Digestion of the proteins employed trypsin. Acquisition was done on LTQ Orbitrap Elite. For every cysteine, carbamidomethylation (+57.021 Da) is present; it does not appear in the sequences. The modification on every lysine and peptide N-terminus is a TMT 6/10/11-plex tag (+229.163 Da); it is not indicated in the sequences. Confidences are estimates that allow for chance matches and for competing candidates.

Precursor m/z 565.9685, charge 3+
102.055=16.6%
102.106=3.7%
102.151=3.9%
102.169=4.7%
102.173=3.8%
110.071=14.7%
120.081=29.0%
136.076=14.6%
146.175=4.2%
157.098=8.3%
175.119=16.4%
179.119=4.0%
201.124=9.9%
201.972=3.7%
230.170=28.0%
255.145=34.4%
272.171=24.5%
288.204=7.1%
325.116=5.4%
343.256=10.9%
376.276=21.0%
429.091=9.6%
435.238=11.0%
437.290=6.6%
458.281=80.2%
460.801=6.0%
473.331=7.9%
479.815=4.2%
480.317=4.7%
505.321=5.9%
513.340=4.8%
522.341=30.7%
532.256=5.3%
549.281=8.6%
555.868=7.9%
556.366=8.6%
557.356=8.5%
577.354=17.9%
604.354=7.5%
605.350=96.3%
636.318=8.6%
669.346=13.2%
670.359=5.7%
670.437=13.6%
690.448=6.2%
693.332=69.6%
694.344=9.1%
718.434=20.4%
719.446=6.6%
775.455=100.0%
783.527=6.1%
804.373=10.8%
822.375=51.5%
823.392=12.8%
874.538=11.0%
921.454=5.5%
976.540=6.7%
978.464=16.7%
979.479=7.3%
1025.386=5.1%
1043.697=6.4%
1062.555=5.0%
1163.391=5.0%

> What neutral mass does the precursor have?
1694.884 Da, obtained as 3 × (m/z − 1.00728).

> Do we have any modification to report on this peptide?
Nope.

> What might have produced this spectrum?
LDFIGVEGSNYPR
Conf.: 0.99

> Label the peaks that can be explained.
102.055  E immonium
120.081  F immonium
136.076  Y immonium
157.098  GV internal
175.119  y1
230.170  cleaved tag
255.145  y2-NH3
272.171  y2
343.256  b1
435.238  y3
458.281  b2
532.256  y4-NH3
549.281  y4
577.354  a3
605.350  b3
693.332  y6
718.434  b4
775.455  b5
822.375  y7
978.464  y9

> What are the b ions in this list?
b1, b2, b3, b4 and b5.